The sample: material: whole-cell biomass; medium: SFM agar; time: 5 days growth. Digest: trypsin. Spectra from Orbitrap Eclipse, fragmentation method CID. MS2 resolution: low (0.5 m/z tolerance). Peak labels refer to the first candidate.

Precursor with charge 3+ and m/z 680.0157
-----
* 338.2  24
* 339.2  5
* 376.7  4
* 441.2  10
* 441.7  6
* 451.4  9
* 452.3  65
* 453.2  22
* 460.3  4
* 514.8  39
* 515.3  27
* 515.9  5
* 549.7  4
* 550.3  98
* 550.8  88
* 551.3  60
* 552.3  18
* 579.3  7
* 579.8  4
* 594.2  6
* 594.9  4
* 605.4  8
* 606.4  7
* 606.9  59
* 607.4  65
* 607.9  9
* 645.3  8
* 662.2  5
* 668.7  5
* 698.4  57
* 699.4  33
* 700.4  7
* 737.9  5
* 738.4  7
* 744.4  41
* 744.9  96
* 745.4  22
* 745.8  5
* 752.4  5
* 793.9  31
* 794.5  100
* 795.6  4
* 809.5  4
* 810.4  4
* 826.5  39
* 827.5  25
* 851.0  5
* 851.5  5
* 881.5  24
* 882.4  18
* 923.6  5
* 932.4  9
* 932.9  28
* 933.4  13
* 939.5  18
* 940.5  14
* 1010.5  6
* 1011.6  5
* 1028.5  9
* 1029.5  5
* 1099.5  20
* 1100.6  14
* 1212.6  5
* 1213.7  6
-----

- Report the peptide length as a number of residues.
  Residues: 14.

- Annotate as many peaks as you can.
  338.2 y2 | 452.3 y3 | 453.2 y3 13C | 514.8 b6++ | 550.3 b7++ | 551.3 y4 | 552.3 y4 13C | 579.3 y9++ | 605.4 b3 | 606.9 b8++ | 698.4 y5 | 699.4 y5 13C | 744.4 b10++ | 752.4 b4 | 793.9 b11++ | 826.5 y6 | 827.5 y6 13C | 851.0 b12++ | 881.5 b5 | 923.6 b13-H2O++ | 932.9 b13++ | 939.5 y7 | 940.5 y7 13C | 1028.5 b6 | 1029.5 b6 13C | 1099.5 b7 | 1100.6 b7 13C | 1212.6 b8

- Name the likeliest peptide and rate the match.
  [TMTpro]-GQDFEFALQFVNYR
Confidence: very strong